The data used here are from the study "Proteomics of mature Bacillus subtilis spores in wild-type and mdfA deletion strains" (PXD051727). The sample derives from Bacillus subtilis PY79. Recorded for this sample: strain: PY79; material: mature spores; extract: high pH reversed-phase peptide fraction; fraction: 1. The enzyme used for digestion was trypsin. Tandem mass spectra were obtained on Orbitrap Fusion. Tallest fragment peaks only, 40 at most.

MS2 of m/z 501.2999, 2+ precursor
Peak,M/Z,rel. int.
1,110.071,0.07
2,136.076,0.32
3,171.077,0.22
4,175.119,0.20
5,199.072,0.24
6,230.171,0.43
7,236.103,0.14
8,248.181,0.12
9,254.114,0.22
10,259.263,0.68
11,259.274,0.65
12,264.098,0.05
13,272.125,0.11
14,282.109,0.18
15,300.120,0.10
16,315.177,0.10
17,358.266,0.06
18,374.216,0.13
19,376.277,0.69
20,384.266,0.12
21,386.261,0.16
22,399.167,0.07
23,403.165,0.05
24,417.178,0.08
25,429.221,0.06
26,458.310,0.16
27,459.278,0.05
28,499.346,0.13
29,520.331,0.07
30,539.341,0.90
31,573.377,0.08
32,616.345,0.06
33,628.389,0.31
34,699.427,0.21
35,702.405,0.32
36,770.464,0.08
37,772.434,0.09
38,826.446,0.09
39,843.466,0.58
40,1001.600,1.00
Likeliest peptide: (tmt)-GVIEAAGR
How sure: strong
PTMs: a TMT 6/10/11-plex tag on the N-terminus
Elemental formula: C40[13C]4H77N12[15N]O13
Calculated monoisotopic mass: 1000.5868 Da
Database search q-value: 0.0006
Protein: Spore coat protein GerQ (gerQ, P39620)
Measured neutral mass: 1000.585 Da
Stretches of unproven order: G1-V2
Interpreted peaks:
175.119 y1
230.171 whole tag
358.266 a2
374.216 y4
386.261 b2
499.346 b3
616.345 y6
628.389 b4
699.427 b5
770.464 b6
1001.600 parent